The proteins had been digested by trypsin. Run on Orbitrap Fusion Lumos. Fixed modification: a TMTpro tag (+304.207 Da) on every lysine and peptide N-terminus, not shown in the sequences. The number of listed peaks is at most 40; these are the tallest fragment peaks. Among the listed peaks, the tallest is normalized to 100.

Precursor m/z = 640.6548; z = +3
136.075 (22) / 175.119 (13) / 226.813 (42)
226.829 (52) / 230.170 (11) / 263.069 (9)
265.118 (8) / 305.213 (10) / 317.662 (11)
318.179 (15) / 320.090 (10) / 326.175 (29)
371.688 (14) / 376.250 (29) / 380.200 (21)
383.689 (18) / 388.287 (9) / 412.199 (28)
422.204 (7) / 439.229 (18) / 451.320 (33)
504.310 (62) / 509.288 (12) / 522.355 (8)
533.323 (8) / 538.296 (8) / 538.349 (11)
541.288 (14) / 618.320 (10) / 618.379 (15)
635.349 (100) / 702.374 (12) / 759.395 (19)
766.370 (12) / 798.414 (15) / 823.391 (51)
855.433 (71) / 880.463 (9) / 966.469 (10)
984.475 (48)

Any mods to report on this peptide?
Yes. Present: oxidation on M3.

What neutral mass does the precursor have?
Using (m/z − 1.00728) × 3, the mass is 1918.943 Da.

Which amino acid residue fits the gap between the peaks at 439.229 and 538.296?
Subtraction gives 99.067, which matches the residue mass of valine (V) (99.068).

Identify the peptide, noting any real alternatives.
AQM(ox)DGLEGYPVYTR
Probability: 0.99

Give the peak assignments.
y5 at 635.349; y7 at 855.433; b2 at 504.310; b5 at 823.391; y8 at 984.475; b1 at 376.250; immonium Y at 136.075; b5-CH4SO at 759.395; y3 at 439.229; y5++ at 318.179; y6 at 798.414; y1 at 175.119; b4-CH4SO at 702.374; b4 at 766.370; internal M(ox)DG at 320.090; y5-NH3 at 618.320; whole tag at 305.213; y8-H2O at 966.469; internal M(ox)D at 263.069; y4 at 538.296; internal YT at 265.118; y3-NH3 at 422.204

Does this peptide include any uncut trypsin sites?
None.

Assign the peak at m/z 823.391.
m/z 823.391 corresponds to b5, i.e. the first 5 residues (AQMDG), charge 1+.

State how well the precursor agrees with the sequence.
The calculated m/z equals 640.6546; accordingly, the error equals +0.3 ppm.